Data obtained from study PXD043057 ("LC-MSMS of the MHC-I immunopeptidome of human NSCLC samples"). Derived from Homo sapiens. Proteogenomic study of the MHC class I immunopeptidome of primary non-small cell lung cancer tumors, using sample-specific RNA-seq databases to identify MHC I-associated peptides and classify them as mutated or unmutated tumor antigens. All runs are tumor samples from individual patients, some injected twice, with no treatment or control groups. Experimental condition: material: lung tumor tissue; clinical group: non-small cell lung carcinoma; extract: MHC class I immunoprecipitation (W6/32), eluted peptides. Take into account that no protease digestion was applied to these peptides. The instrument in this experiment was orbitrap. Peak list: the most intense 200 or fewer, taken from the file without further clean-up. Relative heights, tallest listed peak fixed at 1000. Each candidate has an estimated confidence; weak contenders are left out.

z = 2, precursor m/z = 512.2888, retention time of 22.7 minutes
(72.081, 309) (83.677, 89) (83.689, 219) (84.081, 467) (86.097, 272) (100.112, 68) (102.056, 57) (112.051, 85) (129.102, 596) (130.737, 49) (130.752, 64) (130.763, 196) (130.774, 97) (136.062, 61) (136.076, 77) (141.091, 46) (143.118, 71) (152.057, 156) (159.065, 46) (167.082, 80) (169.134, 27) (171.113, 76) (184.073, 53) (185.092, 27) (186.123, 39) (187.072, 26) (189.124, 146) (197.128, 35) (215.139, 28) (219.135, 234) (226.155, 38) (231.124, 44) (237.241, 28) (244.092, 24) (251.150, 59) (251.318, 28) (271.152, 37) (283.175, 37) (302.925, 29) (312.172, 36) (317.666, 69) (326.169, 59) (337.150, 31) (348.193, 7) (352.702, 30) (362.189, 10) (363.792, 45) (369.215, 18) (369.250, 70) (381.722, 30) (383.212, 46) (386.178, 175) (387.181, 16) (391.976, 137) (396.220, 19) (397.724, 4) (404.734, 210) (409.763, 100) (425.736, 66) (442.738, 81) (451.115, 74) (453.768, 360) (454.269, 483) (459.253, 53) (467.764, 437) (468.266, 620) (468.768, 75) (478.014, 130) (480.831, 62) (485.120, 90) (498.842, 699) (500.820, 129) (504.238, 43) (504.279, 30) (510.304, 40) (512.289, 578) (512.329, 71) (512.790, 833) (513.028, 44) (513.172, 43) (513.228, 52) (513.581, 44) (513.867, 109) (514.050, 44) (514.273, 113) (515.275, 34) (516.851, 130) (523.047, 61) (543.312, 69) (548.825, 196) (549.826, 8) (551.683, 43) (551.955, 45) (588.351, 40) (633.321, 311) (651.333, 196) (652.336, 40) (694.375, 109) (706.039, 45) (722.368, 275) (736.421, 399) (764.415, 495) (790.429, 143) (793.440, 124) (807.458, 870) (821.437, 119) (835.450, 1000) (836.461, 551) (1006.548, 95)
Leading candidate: NRDKHLAVA
Match confidence: 99%
Modifications: none
Theoretical neutral mass: 1022.5621 Da
Mass error: +0.9 ppm
Matched intensity: 42%
Bonds covered: 7 of 8
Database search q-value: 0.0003
Peak identities:
  72.081 imm V
  84.081 imm K-NH3
  86.097 imm L/I
  171.113 y2-H2O
  189.124 y2
  271.152 b2
  326.169 b5 2+
  386.178 b3
  387.181 b3 13C
  459.253 b8-NH3 2+
  467.764 b8 2+
  510.304 y5
  512.289 p 2+
  514.273 b4
  515.275 b4 13C
  633.321 b5-H2O
  651.333 b5
  652.336 b5 13C
  736.421 a6
  764.415 b6
  807.458 a7
  835.450 b7
  836.461 b7 13C